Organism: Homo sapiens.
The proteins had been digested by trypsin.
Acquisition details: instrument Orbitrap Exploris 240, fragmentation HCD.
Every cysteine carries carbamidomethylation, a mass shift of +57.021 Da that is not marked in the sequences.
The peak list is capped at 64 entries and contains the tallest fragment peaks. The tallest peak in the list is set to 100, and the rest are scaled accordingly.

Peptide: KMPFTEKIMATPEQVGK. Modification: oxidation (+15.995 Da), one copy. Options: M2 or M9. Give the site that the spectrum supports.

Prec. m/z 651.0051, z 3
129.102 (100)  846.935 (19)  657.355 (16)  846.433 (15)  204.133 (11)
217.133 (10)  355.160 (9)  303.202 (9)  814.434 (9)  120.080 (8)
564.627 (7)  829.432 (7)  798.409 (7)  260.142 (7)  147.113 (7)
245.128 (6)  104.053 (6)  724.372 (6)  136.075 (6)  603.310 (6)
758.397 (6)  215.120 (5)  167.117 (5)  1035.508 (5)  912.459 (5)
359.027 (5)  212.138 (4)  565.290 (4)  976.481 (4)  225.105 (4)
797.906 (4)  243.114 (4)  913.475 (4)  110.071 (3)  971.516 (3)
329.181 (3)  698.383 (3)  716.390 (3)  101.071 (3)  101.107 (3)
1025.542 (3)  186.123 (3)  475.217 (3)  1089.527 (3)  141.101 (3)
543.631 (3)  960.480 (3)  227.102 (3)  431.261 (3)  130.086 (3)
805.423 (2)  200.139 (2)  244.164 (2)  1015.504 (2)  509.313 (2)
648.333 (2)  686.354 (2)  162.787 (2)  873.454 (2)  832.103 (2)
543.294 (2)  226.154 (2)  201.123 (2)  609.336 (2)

Site: M9. Peptide: KMPFTEKIM(ox)ATPEQVGK. b2 at 260.142, y13++ at 724.372 and y15++ at 846.433 will fit M9 but will not fit M2.

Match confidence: high
Assigned peaks: imm Q (101.07) | a1 (101.11) | imm M (104.05) | imm F (120.08) | y1-H2O (129.10) | y1-NH3 (130.09) | y1 (147.11) | y2-H2O (186.12) | y2 (204.13) | b2-NH3 (243.11) | b2 (260.14) | y3 (303.20) | y6++ (329.18) | internal PEQ (355.16) | y4 (431.26) | internal PFTE (475.22) | y15+++ (564.63) | internal PFTEK (603.31) | y11++ (609.34) | y6 (657.36) | y13++ (724.37) | y7 (758.40) | y14++ (797.91) | y15-CH4SO++ (814.43) | y8 (829.43) | y15++ (846.43) | y15++ M+1 (846.94) | y9 (976.48)